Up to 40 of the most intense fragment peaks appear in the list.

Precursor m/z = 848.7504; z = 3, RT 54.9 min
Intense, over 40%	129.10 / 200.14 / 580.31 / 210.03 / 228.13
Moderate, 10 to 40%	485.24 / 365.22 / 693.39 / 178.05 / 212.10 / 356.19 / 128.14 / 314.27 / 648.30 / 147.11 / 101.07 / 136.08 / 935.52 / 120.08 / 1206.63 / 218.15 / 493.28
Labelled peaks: {"y1 +K": 147.11, "y2 +A": 218.15, "y3 +F": 365.22, "y4 +Q": 493.28, "y5 +S": 580.31, "y6 +I": 693.39, "y8 +EL": 935.52, "y11 +AAE": 1206.63, "b2 +(+57.02)-VA": 228.13, "b3 +Q": 356.19, "b4 +E": 485.24, "b5 +Y": 648.30, "a1": 129.10, "a2": 200.14, "immonium Q": 101.07, "immonium F": 120.08, "immonium Y": 136.08}
Hits:
1. (+57.02)-VAQEYSTC(+57.02)IQTAAEELISQFAK | 0.75
Precursor neutral mass: 2543.229 Da

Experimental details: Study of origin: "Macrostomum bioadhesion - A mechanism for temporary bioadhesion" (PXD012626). The origin of the sample is Macrostomum lignano. Footprint, tail tissue or PNA pull-down proteins reduced (DTT), alkylated (iodoacetamide), digested with trypsin, chymotrypsin, V8, LysC or LysN, ZipTip C18 cleanup; nano-HPLC C18 column coupled to Q Exactive. Sample conditions: strain: DV1; material: adhesive footprints. Proteins were proteolysed with trypsin. Instrument and fragmentation method: Q Exactive, HCD.